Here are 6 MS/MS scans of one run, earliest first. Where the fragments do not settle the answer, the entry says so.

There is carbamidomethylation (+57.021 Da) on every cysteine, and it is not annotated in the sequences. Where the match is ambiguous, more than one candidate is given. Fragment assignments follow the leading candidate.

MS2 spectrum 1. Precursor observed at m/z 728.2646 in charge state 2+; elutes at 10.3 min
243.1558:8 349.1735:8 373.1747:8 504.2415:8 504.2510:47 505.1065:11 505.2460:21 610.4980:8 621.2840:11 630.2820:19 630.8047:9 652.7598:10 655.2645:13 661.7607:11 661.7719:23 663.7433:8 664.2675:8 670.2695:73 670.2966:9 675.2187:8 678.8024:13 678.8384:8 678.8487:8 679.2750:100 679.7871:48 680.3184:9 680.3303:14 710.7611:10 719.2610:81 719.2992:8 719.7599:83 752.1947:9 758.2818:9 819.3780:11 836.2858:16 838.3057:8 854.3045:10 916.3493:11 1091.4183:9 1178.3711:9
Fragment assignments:
mz,ion
504.2510,y4
758.2818,y6 +SS[Phospho]
916.3493,y8 +SA
663.7433,y11^2 +RSS[Phospho]
1178.3711,b10
854.3045,b8-H3PO4
679.2750,parent-H3PO4^2
719.2610,parent-H2O^2
719.7599,parent-NH3^2
Peptide matches:
1. ERSS[Phospho]SASS[Phospho]PEMK, probability 35%
2. ERS[Phospho]SSASS[Phospho]PEMK, probability 25%
3. ERSS[Phospho]SAS[Phospho]SPEMK, probability 10%
4. ERS[Phospho]SSAS[Phospho]SPEMK, probability 5%
The fragments leave the site open.

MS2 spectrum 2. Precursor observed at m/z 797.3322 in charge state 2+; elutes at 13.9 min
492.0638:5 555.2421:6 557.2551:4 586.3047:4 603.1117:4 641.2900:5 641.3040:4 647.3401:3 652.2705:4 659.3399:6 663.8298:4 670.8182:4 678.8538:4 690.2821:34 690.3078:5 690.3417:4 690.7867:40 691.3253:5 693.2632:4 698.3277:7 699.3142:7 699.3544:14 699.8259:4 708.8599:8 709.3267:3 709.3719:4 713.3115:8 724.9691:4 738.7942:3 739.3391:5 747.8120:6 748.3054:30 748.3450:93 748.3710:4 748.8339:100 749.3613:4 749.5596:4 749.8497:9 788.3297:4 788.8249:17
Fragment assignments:
mz,ion
690.2821,y11^2
747.8120,y12^2 +D
641.2900,y11-H3PO4^2
738.7942,y12-H2O^2
748.3450,parent-H3PO4^2
788.3297,parent-H2O^2
788.8249,parent-NH3^2
690.7867,y11^2 M+1
Peptide matches:
1. VDGPRS[Phospho]PSY[Phospho]GRSR, probability 15%
2. VDGPRS[Phospho]PSYGRS[Phospho]R, probability 10%
3. VDGPRSPSY[Phospho]GRS[Phospho]R, probability 10%
4. VDGPRSPS[Phospho]Y[Phospho]GRSR, probability 10%
The fragments leave the site open.

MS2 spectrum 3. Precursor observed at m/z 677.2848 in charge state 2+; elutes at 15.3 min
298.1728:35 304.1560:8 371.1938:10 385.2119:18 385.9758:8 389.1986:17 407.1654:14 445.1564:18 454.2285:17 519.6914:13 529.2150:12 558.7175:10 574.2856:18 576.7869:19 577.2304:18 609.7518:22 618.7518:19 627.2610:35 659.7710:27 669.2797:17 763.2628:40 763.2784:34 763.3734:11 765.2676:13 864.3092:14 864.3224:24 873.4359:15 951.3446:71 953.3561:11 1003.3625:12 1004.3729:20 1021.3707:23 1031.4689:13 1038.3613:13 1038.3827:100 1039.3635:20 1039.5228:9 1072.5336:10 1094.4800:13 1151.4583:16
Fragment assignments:
mz,ion
304.1560,y2 +ER
763.2628,y5 +SEY[Phospho]
864.3092,y6 +T
951.3446,y7 +S
1038.3827,y8 +S
519.6914,y8^2
1151.4583,y9 +I
298.1728,b3-H2O
385.2119,b4-H2O
Peptide matches:
1. TTISSTSEY[Phospho]ER, probability 99%
Molecular formula: C52H85N14O26P
Taxon: Homo sapiens

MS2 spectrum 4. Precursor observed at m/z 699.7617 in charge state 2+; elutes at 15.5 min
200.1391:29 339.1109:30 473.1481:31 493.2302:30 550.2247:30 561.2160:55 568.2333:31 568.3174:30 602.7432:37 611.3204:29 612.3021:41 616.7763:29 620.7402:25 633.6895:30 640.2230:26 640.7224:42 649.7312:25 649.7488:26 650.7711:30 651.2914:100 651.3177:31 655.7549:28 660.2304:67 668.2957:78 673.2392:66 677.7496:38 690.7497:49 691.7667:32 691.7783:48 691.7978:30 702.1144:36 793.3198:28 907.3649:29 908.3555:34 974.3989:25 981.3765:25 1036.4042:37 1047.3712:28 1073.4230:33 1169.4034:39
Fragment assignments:
mz,ion
668.2957,y4
1169.4034,y7 +Y[Phospho]EE
473.1481,b3 +TQY[Phospho]
981.3765,b7
908.3555,y6-H2O
640.2230,y8-H2O^2
640.7224,y8-NH3^2
650.7711,parent-H3PO4^2
690.7497,parent-H2O^2
Peptide matches:
1. TQY[Phospho]EEHIY[Phospho]R, probability 90%
Molecular formula: C55H81N15O24P2
Taxon: Homo sapiens

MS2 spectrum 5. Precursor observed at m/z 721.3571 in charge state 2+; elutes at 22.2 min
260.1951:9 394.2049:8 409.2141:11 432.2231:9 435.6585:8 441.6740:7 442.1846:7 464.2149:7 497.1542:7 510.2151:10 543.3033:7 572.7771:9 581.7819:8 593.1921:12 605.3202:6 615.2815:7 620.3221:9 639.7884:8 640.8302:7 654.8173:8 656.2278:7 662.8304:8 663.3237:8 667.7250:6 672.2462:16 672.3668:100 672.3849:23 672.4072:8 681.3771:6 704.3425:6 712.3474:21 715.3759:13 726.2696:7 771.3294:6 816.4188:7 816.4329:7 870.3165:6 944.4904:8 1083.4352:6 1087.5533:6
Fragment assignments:
mz,ion
260.1951,y2 +LK
1083.4352,b10
615.2815,b6-H2O
435.6585,b8-NH3^2
639.7884,b12-NH3^2
672.3668,parent-H3PO4^2
712.3474,parent-H2O^2
Peptide matches:
1. RTNSSSSS[Phospho]PVVLK, probability 15%
2. RTNSSS[Phospho]SSPVVLK, probability 10%
3. RTNSS[Phospho]SSSPVVLK, probability 10%
4. RTNS[Phospho]SSSSPVVLK, probability 10%
The fragments leave the site open.

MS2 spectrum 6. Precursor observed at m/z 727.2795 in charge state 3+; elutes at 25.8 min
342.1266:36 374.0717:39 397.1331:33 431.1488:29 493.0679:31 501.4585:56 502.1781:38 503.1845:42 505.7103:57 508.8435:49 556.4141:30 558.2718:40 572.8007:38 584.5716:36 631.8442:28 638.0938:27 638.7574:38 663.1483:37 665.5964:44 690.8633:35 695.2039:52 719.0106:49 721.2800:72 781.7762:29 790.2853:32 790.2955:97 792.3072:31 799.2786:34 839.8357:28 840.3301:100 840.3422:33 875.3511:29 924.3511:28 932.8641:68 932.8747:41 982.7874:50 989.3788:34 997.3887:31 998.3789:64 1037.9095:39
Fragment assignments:
mz,ion
790.2955,y12^2
839.8357,y13^2 +V
875.3511,y14^2 +A
932.8641,y15^2 +D
997.3887,y16^2 +E
431.1488,b4
502.1781,b5 +A
781.7762,y12-NH3^2
924.3511,y15-NH3^2
721.2800,parent-H2O^3
840.3422,y13^2 M+1
Peptide matches:
1. DAEDAVYGRDGYDY[Phospho]DGYR, probability 35%
2. DAEDAVYGRDGY[Phospho]DYDGYR, probability 25%
3. DAEDAVY[Phospho]GRDGYDYDGYR, probability 15%
4. DAEDAVYGRDGYDYDGY[Phospho]R, probability 15%
The fragments leave the site open.
Taxon: Homo sapiens

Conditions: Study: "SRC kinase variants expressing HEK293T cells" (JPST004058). Taxonomy: Homo sapiens. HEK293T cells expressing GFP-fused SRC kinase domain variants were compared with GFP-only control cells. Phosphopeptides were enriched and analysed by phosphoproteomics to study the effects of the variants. Sample details: strain: HEK293T; material: cell lysate; extract: TiO2 phosphopeptide enrichment. The protease here was trypsin.